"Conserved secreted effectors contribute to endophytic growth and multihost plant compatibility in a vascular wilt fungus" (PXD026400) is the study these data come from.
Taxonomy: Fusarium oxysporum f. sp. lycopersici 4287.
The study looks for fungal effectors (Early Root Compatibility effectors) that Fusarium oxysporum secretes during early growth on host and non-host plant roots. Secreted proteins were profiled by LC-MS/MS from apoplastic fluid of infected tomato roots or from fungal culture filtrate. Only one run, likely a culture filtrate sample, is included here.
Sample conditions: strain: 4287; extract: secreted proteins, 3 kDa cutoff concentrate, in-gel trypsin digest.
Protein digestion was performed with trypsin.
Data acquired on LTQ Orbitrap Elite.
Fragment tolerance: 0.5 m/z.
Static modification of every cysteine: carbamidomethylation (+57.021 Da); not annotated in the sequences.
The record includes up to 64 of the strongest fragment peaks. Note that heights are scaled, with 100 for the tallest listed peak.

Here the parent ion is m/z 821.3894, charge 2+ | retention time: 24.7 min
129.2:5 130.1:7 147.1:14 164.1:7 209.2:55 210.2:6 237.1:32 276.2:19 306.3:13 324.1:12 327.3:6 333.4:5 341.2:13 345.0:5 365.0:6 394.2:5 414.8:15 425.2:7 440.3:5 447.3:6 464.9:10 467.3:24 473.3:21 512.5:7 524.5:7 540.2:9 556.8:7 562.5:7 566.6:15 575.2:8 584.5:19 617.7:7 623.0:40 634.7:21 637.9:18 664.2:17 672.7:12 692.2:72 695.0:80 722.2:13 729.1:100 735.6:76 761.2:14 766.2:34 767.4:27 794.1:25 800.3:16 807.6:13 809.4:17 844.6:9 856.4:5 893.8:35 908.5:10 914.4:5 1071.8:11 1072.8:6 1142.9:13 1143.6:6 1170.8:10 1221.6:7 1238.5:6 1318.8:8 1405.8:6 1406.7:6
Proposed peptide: HVSPAEITSGTDNDAK
Certainty: 0.99
Modified residues: none | Calculated mass: 1640.7642 Da | Intensity explained: 18% | Bonds covered: 8 of 15 | Neutral mass: 1640.764 Da | Residues whose order the peaks leave open: H1-V2, A5-I7, T8-T11, D14-A15
Matched peaks:
| m/z | ion |
|---|---|
| 129.2 | y1-H2O+ |
| 130.1 | y1-NH3+ |
| 147.1 | y1+ |
| 209.2 | a2+ |
| 237.1 | b2+ |
| 306.3 | b3-H2O+ |
| 324.1 | b3+ |
| 333.4 | y3+ |
| 447.3 | y4+ |
| 562.5 | y5+ |
| 807.6 | y8+ or a8+ |
| 908.5 | y9+ |
| 1221.6 | y12+ |
| 1318.8 | y13+ |
| 1405.8 | y14+ |
| 1406.7 | b14-H2O+ |